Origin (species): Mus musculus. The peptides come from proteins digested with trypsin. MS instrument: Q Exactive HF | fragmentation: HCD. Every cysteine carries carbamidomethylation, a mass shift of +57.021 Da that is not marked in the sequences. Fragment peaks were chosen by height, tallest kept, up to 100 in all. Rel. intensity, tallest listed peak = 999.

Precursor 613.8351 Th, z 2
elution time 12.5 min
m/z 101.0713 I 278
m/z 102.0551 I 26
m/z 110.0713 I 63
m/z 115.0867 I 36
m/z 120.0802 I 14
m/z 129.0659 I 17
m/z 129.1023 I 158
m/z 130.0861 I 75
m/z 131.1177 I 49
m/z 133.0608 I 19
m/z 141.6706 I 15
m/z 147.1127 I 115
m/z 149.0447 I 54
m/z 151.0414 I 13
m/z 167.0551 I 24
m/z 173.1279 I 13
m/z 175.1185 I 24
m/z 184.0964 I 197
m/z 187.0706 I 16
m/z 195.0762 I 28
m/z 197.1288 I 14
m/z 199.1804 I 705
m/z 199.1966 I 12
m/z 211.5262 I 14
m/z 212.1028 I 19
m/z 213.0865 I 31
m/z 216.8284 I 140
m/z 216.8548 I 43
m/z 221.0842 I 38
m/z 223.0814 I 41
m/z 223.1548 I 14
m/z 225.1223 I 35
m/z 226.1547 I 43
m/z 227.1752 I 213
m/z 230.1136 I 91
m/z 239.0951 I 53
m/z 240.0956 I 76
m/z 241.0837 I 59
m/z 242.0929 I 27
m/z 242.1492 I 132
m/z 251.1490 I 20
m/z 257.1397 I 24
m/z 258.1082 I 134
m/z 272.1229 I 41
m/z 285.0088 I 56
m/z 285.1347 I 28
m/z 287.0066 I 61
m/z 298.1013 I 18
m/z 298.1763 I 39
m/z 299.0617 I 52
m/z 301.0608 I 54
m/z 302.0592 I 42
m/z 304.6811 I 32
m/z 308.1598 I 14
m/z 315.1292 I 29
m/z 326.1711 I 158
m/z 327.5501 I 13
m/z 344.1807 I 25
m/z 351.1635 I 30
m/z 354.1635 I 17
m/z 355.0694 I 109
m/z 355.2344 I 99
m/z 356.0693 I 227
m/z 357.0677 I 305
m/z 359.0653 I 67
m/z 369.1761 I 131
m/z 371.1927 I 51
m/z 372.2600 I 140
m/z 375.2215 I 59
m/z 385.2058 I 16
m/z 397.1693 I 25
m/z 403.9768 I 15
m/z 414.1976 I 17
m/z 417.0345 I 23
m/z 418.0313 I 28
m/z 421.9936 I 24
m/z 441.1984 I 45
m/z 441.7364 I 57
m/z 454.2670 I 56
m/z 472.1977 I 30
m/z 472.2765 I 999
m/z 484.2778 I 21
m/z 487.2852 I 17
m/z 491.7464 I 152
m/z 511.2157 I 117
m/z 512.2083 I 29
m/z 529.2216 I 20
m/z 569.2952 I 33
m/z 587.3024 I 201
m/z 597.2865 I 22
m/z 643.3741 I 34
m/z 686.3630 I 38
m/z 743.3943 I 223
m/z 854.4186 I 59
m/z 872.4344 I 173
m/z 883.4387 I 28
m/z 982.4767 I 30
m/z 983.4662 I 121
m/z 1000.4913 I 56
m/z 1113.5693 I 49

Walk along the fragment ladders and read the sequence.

The neutral mass is 1225.656 Da for the 2+ precursor at m/z 613.8351.

From a start of water plus a proton (19.018), the y ions read from the C-terminal end:
y1 147.1127: +128.0949 = K
y 375.2215: +228.1088 = a gap (could be D + L/I, or E + V, or M + P, in either order)
y 472.2765: +97.0550 = P
y 587.3024: +115.0259 = D
y 686.3630: +99.0606 = V
y 743.3943: +57.0313 = G
y 872.4344: +129.0401 = E
y 1000.4913: +128.0569 = Q
y 1113.5693: +113.0780 = L/I
From the final y ion to the whole peptide (MH+): 113.09 = L/I

b-ion ladder, read starting at the N-terminus, from a single proton (1.007):
b2 227.1752: +226.1679 = maybe L/I + L/I
b3 355.2344: +128.0592 = Q
b4 484.2778: +129.0434 = E

Together the steps give LLQEGVDP[228.1088]K, with each open stretch written as its mass. L = Leu or Ile.

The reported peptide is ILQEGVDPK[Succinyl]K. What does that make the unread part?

K[Succinyl] accounts for the 228.1088 gap (calc. 228.111).
Its calculated mass is 1225.655 Da, and the precursor gives 1225.656.

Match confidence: 99%
Fragment matches:
* 101.0713 = Q immonium
* 102.0551 = E immonium
* 129.1023 = y1-H2O+
* 130.0861 = y1-NH3+
* 147.1127 = y1+
* 187.0706 = int EG
* 199.1804 = a2+
* 213.0865 = int DP
* 227.1752 = b2+
* 230.1136 = int QE-CO
* 240.0956 = int QE-H2O
* 242.1492 = int LQ
* 258.1082 = int QE
* 272.1229 = int GVD
* 298.1763 = int PK[Succinyl]-CO
* 315.1292 = int QEG
* 326.1711 = int PK[Succinyl]
* 355.2344 = b3+
* 369.1761 = int GVDP
* 371.1927 = int LQE
* 375.2215 = y2+
* 414.1976 = int QEGV
* 441.1984 = int DPK[Succinyl]
* 454.2670 = y3-H2O+
* 472.2765 = y3+
* 484.2778 = b4+
* 491.7464 = y8-H2O++
* 569.2952 = y4-H2O+
* 587.3024 = y4+
* 686.3630 = y5+
* 743.3943 = y6+
* 854.4186 = y7-H2O+
* 872.4344 = y7+
* 982.4767 = y8-H2O+
* 983.4662 = y8-NH3+
* 1000.4913 = y8+
* 1113.5693 = y9+